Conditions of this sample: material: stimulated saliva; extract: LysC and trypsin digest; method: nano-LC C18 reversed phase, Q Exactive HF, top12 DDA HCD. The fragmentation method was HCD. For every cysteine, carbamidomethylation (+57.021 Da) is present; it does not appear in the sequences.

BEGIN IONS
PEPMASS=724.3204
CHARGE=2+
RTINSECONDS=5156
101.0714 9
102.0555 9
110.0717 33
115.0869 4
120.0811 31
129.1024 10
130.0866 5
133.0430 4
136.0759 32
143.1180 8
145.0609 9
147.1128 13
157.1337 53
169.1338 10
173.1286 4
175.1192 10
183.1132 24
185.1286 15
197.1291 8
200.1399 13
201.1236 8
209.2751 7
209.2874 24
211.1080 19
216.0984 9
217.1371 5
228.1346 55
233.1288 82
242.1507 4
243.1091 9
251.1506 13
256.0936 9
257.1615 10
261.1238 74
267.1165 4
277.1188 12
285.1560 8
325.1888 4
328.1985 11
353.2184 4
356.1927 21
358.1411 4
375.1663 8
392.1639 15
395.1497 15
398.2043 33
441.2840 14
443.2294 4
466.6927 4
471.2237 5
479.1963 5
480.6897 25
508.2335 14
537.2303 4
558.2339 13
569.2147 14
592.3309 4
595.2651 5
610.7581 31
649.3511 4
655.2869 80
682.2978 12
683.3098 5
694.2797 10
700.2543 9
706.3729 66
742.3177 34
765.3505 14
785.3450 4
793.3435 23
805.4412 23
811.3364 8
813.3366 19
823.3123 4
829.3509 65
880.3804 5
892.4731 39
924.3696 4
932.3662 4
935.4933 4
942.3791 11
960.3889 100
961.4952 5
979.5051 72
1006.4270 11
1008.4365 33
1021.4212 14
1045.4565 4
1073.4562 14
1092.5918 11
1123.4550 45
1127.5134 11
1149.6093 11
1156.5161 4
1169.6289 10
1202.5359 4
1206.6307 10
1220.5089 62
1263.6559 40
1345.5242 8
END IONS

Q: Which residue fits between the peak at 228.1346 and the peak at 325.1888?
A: The gap comes to 97.0542. The residue that fits is proline (P), residue mass 97.0528.

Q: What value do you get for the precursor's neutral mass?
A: 1446.626 Da, the result of (m/z minus 1.00728) times 2.

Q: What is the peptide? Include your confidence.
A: INPYMSSPCHIE
Estimated confidence: 99%
Not ruled out: none in contention

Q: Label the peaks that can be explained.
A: 398.2043 y3, 558.2339 y4, 655.2869 y5, 742.3177 y6, 829.3509 y7, 960.3889 y8, 1123.4550 y9, 1220.5089 y10, 610.7581 y10++, 228.1346 b2, 325.1888 b3, 811.3364 y7-H2O, 942.3791 y8-H2O, 211.1080 b2-NH3, 471.2237 b4-NH3, 200.1399 a2, 375.1663 internal NPY, 392.1639 internal PYM, 395.1497 internal PCH, 479.1963 internal PYMS, 508.2335 internal PCHI, 102.0555 imm E, 110.0717 imm H, 133.0430 imm C(cam), 136.0759 imm Y

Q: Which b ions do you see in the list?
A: b2 and b3.